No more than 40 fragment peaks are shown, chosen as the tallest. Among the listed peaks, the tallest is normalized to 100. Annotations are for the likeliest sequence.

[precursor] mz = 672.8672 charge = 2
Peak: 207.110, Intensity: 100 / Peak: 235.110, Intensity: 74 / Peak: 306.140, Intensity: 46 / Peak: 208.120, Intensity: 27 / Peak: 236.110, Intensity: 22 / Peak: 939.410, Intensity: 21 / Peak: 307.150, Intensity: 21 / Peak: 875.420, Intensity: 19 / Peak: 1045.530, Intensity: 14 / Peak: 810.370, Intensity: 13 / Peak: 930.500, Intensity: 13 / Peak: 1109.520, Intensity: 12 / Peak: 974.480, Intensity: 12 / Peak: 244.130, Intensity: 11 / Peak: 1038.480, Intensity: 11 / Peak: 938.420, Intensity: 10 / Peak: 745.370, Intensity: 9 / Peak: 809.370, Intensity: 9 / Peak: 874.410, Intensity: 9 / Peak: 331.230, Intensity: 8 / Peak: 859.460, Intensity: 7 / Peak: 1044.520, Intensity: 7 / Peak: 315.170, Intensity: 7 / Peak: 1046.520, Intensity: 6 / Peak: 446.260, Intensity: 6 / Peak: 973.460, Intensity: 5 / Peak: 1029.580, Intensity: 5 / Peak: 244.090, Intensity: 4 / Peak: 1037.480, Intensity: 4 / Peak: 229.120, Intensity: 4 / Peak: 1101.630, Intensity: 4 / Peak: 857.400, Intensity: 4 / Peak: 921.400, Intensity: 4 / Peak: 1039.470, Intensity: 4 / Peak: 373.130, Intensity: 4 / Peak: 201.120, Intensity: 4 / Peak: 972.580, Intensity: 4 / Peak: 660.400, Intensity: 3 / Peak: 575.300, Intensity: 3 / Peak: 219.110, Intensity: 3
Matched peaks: none made
Proposed sequence: no peptide assigned
Observed mass: 1343.720 Da

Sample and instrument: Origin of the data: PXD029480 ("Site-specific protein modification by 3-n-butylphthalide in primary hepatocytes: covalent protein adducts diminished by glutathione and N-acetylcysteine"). Organism: Rattus norvegicus. For digestion, trypsin was used. The mass spectrometer used for acquisition was Q Exactive HF-X.